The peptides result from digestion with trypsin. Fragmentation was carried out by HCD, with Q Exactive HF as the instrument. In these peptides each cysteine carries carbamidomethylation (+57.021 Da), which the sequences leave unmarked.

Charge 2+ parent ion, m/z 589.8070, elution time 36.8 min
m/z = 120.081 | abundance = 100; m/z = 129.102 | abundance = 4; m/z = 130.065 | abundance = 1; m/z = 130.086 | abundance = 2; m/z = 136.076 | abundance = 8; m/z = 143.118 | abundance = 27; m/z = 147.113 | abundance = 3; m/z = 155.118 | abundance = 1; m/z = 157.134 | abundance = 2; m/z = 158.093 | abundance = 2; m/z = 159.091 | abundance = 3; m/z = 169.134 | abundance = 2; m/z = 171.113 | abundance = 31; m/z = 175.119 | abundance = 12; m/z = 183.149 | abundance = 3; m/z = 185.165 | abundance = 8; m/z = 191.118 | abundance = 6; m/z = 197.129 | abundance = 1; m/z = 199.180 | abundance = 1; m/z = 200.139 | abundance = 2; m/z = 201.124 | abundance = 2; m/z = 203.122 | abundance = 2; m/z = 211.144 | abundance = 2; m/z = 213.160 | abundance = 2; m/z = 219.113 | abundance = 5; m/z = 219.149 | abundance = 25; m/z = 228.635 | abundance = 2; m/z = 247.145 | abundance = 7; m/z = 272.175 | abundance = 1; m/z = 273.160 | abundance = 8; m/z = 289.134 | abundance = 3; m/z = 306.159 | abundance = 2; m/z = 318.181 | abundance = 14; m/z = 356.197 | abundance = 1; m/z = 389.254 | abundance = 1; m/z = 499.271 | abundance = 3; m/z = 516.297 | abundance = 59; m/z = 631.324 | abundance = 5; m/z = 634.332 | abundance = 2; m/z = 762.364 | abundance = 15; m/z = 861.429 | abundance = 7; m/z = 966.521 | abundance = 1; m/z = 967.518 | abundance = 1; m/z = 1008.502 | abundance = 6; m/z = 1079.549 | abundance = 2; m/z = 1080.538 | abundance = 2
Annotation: 175.119 = y1 +R | 306.159 = y2 +M | 516.297 = y4 +PI | 631.324 = y5 +D | 762.364 = y6 +M | 861.429 = y7 +V | 1008.502 = y8 +F | 171.113 = b2 +VA | 318.181 = b3 +F | 158.093 = y1-NH3 | 289.134 = y2-NH3 | 499.271 = y4-NH3 | 143.118 = a2 | 183.149 = int PI-CO | 191.118 = int AF-CO | 211.144 = int PI | 219.113 = int AF | 219.149 = int FV-CO | 247.145 = int FV | 120.081 = F immonium
Interpretation: VAFVMDPIMR
Match confidence: firm
Modified residues: none; Formula: C53H87N13O13S2; Monoisotopic mass: 1177.5988 Da; Mass error: +0.6 ppm; Bond coverage: 7 of 9; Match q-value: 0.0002